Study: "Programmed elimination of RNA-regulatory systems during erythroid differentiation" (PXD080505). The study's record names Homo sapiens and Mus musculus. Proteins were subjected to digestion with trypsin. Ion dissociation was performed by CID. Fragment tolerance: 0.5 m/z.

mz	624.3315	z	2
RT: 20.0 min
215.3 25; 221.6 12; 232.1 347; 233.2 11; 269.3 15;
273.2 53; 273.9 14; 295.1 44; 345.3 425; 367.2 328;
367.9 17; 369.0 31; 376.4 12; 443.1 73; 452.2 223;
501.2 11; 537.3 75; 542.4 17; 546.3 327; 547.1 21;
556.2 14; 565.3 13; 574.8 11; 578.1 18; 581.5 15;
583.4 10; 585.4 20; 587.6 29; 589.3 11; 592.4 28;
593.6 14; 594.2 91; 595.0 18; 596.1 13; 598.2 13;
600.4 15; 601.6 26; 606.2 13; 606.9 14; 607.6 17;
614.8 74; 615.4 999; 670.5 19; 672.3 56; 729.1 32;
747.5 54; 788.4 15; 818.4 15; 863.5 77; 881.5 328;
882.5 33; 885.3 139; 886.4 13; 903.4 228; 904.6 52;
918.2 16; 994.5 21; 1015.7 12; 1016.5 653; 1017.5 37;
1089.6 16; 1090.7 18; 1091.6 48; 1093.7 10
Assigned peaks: no ion series assigned
Peptide call: none found